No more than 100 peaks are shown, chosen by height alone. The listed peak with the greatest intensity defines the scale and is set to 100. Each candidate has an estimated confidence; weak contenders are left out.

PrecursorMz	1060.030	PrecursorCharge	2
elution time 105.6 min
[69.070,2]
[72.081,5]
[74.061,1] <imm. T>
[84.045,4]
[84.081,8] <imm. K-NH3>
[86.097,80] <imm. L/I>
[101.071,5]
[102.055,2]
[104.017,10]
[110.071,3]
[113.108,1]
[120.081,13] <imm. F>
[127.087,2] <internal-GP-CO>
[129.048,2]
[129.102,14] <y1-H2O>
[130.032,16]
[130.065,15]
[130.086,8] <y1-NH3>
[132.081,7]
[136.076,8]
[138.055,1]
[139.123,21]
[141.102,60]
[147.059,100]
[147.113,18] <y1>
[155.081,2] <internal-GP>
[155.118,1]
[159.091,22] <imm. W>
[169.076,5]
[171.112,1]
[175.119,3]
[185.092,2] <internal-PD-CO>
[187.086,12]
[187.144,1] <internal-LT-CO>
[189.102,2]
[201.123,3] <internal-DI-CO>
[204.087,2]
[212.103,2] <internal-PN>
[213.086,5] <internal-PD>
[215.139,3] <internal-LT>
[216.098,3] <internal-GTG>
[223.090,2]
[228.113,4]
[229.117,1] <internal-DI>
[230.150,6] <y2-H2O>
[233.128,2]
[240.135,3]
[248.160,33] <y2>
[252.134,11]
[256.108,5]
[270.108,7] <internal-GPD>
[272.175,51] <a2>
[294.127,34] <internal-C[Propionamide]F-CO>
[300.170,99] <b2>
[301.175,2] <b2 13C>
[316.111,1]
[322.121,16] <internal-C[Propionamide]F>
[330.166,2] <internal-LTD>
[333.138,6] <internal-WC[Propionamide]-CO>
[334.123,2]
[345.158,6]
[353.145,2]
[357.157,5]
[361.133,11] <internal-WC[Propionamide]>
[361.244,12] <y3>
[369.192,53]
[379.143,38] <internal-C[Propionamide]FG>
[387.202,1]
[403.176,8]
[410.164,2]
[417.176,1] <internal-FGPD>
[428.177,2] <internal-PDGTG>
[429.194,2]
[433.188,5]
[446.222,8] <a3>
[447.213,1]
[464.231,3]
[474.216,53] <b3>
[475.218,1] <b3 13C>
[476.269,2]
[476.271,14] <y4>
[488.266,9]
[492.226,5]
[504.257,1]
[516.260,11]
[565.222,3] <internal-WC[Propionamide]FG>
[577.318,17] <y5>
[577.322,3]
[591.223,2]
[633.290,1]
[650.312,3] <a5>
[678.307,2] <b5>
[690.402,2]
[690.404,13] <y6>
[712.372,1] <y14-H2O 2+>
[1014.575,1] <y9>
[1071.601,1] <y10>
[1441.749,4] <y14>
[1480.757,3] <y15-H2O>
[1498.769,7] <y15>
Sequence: IWC[Propionamide]FGPDGTGPNILTDITK - almost certain
Modified residues: propionamide on C3
Chemical formula: C96H147N23O29S
Theoretical neutral mass: 2118.0456 Da
Intensity explained: 59%
Cleavages seen: 12 of 18
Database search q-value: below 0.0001
Protein: Elongation factor 2 (EEF2, P13639)
Organism: Homo sapiens
Measured neutral mass: 2118.045 Da
Order taken from the database: I1-W2, P6-T9, P11-I13

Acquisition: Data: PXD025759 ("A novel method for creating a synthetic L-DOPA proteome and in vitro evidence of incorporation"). Species of origin: Homo sapiens. Conditions of this sample: strain: SH-SY5Y; material: cell lysate tryptic digest (pooled, untreated cells); treatment: none (unconverted control digest); dose: none. Proteolytic enzyme: trypsin. The instrument in this experiment was Q Exactive.